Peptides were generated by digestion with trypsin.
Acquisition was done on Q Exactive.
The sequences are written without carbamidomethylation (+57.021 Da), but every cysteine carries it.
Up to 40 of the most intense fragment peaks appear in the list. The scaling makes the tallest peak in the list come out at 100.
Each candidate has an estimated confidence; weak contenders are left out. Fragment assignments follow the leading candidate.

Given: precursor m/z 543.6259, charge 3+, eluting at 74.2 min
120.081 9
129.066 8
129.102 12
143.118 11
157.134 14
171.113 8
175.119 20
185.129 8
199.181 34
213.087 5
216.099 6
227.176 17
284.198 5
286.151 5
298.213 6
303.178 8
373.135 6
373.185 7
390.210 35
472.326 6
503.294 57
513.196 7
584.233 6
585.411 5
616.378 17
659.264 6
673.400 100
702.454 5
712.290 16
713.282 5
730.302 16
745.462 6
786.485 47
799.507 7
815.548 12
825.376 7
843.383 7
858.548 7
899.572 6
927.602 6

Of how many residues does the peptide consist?
The peptide has 16 residues.

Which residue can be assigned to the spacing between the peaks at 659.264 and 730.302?
Subtraction gives 71.038, which matches the residue mass of alanine (A) (71.037).

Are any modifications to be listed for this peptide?
None.

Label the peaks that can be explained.
129.07: b2
143.12: int. IG-CO
157.13: int. AI-CO
171.11: int. IG
175.12: y1
185.13: int. AI
199.18: int. II-CO
216.10: int. SQ
227.18: int. II
284.20: int. IIG
286.15: y2-NH3
298.21: int. AII
303.18: y2
373.14: int. DEQ
373.19: y3-NH3
390.21: y3
503.29: y4
513.20: b6-H2O
616.38: y5
659.26: b7
673.40: y6
712.29: b8-H2O
730.30: b8
786.49: y7
825.38: b9-H2O
843.38: b9
899.57: y8

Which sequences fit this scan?
GAGTDEQAIIGIISQR - 0.99

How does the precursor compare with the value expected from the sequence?
Since the calculated m/z is 543.6249, the error works out to +1.8 ppm.